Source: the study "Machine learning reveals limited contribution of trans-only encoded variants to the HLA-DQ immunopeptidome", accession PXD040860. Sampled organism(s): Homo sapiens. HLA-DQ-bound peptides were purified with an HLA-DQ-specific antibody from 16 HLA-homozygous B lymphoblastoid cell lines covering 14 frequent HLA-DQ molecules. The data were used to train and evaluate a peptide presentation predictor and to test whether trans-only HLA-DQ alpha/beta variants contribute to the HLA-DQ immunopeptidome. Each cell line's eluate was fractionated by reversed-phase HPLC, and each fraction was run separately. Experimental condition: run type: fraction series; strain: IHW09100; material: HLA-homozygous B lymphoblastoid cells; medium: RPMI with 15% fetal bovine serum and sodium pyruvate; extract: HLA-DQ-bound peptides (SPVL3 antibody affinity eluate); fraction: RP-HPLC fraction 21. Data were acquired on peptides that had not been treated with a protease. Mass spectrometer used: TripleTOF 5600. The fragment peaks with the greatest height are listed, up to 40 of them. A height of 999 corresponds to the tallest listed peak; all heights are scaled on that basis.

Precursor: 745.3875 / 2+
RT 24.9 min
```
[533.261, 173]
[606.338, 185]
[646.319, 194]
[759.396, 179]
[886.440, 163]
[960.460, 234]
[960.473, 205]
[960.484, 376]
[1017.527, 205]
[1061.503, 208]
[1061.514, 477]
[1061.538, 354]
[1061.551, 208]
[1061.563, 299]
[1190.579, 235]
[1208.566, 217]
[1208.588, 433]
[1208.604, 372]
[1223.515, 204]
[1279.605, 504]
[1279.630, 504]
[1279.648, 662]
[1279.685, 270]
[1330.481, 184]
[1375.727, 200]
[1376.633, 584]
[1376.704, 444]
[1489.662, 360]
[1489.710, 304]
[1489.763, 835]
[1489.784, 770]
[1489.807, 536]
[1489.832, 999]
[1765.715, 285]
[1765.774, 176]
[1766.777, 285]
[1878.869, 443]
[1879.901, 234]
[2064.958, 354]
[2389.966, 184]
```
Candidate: LPAFTSNLERGGVE 99%
Molecular formula: C65H104N18O22
Monoisotopic mass: 1488.7573 Da
Backbone bonds with an ion: 7 of 13
Source protein: Protein mono-ADP-ribosyltransferase PARP4 (PARP4, Q9UKK3)
Measured neutral mass: 1488.760 Da
Order not shown by the fragments: S6-N7, E9-E14
Peaks accounted for:
* 646.32 = y(6)+
* 759.40 = y(7)+
* 960.47 = y(9)+
* 1061.51 = y(10)+
* 1208.59 = y(11)+
* 1279.63 = y(12)+
* 1376.70 = y(13)+
* 1190.58 = y(11)-H2O+
* 1489.76 = prec+